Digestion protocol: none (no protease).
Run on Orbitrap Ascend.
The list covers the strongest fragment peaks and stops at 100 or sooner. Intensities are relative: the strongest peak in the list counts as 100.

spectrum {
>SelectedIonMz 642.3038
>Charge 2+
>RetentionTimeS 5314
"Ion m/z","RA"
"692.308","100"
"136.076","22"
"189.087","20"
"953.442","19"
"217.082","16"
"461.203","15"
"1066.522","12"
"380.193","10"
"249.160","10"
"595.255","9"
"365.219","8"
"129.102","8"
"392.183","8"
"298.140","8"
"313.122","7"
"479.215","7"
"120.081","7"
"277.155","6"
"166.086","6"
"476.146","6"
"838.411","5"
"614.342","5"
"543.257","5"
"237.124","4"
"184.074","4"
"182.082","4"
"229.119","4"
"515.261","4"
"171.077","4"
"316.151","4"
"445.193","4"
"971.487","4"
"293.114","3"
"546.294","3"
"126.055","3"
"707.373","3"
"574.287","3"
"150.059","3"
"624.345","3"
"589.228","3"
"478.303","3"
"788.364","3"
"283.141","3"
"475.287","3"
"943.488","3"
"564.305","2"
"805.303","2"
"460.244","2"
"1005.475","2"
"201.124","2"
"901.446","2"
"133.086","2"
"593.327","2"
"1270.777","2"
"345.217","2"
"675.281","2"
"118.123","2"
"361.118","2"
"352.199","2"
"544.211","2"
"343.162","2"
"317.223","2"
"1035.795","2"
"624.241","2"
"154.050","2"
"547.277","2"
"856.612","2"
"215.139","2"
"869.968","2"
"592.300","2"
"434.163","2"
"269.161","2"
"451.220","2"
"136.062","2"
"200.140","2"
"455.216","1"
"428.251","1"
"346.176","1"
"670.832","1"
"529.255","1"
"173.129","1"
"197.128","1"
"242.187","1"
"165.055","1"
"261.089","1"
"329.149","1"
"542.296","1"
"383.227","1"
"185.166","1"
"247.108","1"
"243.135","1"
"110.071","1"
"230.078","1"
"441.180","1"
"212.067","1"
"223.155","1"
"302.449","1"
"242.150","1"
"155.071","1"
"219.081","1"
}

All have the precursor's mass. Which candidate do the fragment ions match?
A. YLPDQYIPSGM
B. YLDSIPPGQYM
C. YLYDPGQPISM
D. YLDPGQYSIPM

Option B, YLDSIPPGQYM.

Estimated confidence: confident
Fragment ions: 136.08 (immonium Y) | 150.06 (y1) | 173.13 (int SI-CO) | 201.12 (int SI) | 229.12 (int LD) | 249.16 (a2) | 277.16 (b2) | 283.14 (int PGQ) | 298.14 (int LDS-H2O) | 313.12 (y2) | 316.15 (int LDS) | 380.19 (int PPGQ) | 392.18 (b3) | 441.18 (y3) | 451.22 (a4) | 461.20 (b4-H2O) | 479.22 (b4) | 543.26 (int PPGQY) | 564.31 (a5) | 574.29 (b5-H2O) | 592.30 (b5) | 595.26 (y5) | 675.28 (y6-NH3) | 692.31 (y6) | 788.36 (y7-NH3) | 943.49 (a9) | 971.49 (b9)
Probable second peptide in the scan: SEIDMNDIKAF, charge 2, m/z 641.80; its peaks: 166.09 (y1) | 217.08 (b2) | 237.12 (y2) | 365.22 (y3) | 445.19 (b4) | 478.30 (y4) | 593.33 (y5) | 707.37 (y6) | 805.30 (b7) | 838.41 (y7) | 953.44 (y8) | 1066.52 (y9)